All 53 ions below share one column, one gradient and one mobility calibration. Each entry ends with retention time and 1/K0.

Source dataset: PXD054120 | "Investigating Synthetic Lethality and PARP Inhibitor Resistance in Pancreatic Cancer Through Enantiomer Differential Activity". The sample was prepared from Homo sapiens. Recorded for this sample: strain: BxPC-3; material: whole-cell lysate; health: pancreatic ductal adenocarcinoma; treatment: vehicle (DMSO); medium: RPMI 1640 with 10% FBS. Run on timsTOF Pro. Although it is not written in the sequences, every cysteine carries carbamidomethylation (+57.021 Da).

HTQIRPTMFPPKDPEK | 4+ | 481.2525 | 19.1 min | 0.815
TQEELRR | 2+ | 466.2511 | 10.4 min | 0.778
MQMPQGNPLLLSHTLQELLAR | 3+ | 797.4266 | 54.7 min | 0.950
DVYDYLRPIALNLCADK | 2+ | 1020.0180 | 48.8 min | 1.170
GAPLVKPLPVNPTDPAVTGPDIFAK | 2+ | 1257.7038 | 42.6 min | 1.310
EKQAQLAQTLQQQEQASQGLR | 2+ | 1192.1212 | 27.3 min | 1.217
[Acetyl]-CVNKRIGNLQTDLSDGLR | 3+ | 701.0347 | 34.1 min | 0.961
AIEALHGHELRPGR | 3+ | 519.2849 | 15.7 min | 0.789
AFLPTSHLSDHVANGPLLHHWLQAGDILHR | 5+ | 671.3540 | 40.3 min | 0.911
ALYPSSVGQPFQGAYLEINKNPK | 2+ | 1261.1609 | 38.5 min | 1.265
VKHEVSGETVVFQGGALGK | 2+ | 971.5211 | 23.9 min | 1.099
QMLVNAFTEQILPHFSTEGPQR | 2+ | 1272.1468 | 48.9 min | 1.280
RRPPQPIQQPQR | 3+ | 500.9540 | 11.9 min | 0.849
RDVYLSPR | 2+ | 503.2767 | 15.7 min | 0.842
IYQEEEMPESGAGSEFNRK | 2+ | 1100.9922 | 24.1 min | 1.159
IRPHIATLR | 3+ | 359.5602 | 15.5 min | 0.742
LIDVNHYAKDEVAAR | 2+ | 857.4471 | 23.7 min | 1.068
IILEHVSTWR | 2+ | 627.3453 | 28.7 min | 0.923
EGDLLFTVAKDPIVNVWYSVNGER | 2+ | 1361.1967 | 55.4 min | 1.326
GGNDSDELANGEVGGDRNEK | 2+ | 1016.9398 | 16.2 min | 1.088
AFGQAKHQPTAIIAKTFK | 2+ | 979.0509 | 21.4 min | 1.159
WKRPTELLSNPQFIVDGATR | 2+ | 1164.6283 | 37.3 min | 1.247
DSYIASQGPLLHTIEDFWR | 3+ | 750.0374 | 55.2 min | 0.891
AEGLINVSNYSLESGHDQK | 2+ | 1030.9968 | 31.3 min | 1.200
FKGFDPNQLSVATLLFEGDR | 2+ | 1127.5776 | 52.1 min | 1.216
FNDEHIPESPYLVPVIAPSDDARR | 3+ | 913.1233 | 38.3 min | 0.980
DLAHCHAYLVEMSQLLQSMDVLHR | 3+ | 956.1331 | 52.9 min | 1.133
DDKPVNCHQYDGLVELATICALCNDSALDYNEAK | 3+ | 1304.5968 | 48.0 min | 1.094
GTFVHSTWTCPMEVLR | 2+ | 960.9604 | 38.1 min | 1.120
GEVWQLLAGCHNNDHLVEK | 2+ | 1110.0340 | 33.7 min | 1.208
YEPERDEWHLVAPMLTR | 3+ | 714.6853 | 37.8 min | 0.901
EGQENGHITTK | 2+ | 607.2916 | 10.3 min | 0.868
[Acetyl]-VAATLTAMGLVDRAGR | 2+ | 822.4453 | 37.8 min | 1.090
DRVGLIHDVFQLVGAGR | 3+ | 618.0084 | 46.4 min | 0.798
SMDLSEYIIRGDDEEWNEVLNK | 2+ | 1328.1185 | 48.3 min | 1.285
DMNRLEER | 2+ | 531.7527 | 14.1 min | 0.844
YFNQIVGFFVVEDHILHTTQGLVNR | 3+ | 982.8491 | 56.9 min | 1.072
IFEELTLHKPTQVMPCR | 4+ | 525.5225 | 32.3 min | 0.821
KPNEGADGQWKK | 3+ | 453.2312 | 10.4 min | 0.742
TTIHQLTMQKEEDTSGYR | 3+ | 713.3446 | 20.1 min | 0.872
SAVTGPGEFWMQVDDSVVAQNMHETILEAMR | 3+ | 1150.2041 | 57.6 min | 1.069
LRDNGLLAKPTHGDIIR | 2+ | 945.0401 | 21.8 min | 1.118
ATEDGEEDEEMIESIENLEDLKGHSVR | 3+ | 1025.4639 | 42.6 min | 1.004
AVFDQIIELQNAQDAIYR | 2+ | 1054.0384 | 48.6 min | 1.162
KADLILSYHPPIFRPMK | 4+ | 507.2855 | 34.3 min | 0.806
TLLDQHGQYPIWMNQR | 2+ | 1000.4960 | 36.4 min | 1.133
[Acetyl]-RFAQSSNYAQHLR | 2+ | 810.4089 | 18.5 min | 1.038
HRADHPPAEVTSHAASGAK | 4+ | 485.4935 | 10.7 min | 0.800
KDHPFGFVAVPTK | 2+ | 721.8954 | 26.7 min | 0.986
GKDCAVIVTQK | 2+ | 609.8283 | 13.9 min | 0.901
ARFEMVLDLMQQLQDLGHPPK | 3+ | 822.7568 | 55.4 min | 0.995
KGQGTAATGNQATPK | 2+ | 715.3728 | 8.6 min | 0.950
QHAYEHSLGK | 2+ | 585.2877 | 8.9 min | 0.873